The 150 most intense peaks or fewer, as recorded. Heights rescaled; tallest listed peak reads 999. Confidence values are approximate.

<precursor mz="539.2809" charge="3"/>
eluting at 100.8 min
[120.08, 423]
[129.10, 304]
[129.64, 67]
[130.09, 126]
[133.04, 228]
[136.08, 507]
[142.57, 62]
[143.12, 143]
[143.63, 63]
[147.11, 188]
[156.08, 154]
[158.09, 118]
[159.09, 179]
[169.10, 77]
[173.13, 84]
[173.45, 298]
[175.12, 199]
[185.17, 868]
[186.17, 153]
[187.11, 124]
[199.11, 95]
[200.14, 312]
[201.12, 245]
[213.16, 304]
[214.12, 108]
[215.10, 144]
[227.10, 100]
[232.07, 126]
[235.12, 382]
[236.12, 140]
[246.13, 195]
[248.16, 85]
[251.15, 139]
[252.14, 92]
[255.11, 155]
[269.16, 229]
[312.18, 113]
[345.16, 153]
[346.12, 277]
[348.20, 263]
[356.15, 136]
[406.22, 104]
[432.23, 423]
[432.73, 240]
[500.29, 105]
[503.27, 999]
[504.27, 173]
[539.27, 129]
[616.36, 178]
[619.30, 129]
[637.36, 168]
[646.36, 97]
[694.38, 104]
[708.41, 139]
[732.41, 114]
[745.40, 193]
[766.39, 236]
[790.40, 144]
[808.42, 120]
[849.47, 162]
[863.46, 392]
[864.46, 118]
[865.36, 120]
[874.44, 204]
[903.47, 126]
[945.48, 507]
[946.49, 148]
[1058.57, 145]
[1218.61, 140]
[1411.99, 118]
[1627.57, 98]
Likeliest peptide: LVNAC[Carbamidomethyl]LAEELPHIH - almost certain
Mods: carbamidomethylation on C5
Error: +1.3 ppm
Intensity explained: 40%
Bond coverage: 11 of 13
From protein: BolA-like protein 2 (BOLA2, Q9H3K6)
Protein positions: 55-68
Taxon: Homo sapiens
Neutral mass: 1614.821 Da
Residues the ladder does not order: L1-V2, N3-A4
Interpreted peaks:
ion	m/z
imm. C(cam)	133.04
y1	156.08
a2	185.17
a2 13C	186.17
b2	213.16
y4++	252.14
y2	269.16
int AC[Carbamidomethyl]L	345.16
int NAC[Carbamidomethyl]	346.12
int LPH	348.20
y3	406.22
y4	503.27
y4 13C	504.27
y5	616.36
y6	745.40
precursor++	808.42
y7	874.44
y8	945.48
y8 13C	946.49
y9	1058.57
y10	1218.61

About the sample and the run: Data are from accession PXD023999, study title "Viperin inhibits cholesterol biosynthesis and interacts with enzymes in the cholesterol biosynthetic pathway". Source organism: Homo sapiens. Experimental condition: strain: HEK293T; material: cells; genotype: 3x-FLAG-viperin overexpression; treatment: anti-FLAG pull-down; extract: anti-FLAG immunoprecipitation. Digest: trypsin. Instrument used: Orbitrap Fusion. Fragmentation used: HCD.